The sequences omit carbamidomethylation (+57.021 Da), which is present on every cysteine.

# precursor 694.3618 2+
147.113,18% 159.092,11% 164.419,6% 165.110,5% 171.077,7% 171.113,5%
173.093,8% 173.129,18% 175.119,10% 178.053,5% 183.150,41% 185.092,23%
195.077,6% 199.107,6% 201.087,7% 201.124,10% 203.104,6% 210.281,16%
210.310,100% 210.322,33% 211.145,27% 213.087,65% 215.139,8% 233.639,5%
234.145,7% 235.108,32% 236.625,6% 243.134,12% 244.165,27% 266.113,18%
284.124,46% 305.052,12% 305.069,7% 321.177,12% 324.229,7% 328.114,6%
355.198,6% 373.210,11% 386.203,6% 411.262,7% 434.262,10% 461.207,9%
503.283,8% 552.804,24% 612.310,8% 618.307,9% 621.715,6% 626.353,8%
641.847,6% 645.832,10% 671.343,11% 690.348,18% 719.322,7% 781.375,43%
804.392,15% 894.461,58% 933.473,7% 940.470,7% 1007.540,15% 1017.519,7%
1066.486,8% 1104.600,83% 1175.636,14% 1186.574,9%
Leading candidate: DPAPIISMEISSK (high, 99%)
Mods: none
Chemical formula: C60H102N14O21S
Monoisotopic mass: 1386.7065 Da
Mass error: +1.9 ppm
Explained intensity: 55%
Residues whose order the peaks leave open: D1-P2, S7-E9
Fragment matches: 147.113: y1 +K; 234.145: y2 +S; 321.177: y3 +S; 434.262: y4 +I; 781.375: y7 +SME; 894.461: y8 +I; 1007.540: y9 +I; 1104.600: y10 +P; 552.804: y10 2+; 1175.636: y11 +A; 213.087: b2 +DP; 284.124: b3 +A; 195.077: b2-H2O; 266.113: b3-H2O; 185.092: a2; 173.129: internal IS-CO; 183.150: internal PI-CO; 201.124: internal IS; 211.145: internal PI; 215.139: internal EI-CO; 243.134: internal EI; 324.229: internal PII; 411.262: internal PIIS; 461.207: internal ISME; 671.343: internal PIISME

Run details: Source species: Mus musculus. The sample: material: cerebrospinal fluid. Proteolytic enzyme: trypsin. The instrument was Q Exactive HF, and the fragmentation method was HCD.